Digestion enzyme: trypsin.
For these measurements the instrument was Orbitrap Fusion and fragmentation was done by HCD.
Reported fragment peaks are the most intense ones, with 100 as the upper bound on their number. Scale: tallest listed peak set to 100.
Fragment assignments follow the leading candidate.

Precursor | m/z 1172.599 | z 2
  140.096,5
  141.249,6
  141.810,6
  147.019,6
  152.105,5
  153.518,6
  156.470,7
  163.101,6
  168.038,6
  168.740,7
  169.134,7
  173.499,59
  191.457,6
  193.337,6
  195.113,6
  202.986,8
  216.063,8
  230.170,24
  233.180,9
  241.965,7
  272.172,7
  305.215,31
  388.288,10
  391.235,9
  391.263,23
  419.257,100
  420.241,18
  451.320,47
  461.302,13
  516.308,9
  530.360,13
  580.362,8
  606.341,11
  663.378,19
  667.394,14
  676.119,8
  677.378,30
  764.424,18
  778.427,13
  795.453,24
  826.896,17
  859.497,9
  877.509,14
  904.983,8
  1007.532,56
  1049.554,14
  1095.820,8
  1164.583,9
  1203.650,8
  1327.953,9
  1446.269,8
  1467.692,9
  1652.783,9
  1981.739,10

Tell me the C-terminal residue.
K = lysine.

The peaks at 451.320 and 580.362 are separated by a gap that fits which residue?
Spacing 129.042 -> glutamate (E), residue mass 129.043.

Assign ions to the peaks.
y1 +K[TMTpro] 451.32
y2 +E 580.36
y3 +S 667.39
y4 +Q 795.45
y6 +PD 1007.53
y11 1467.69
b1 +[TMTpro]-N 419.26
b2 +P 516.31
b3 +F 663.38
b4 +T 764.42
b5 +L 877.51
b7 +GD 1049.55
y4-NH3 778.43
b5-H2O 859.50
a1 391.26
cleaved tag 305.22

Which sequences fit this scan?
[TMTpro]-NPFTLGDSSNPDQSEK[TMTpro]
Probability correct: 0.99

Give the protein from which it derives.
Zinc finger protein ZPR1 (Zpr1, A6J476), residues 368 to 383.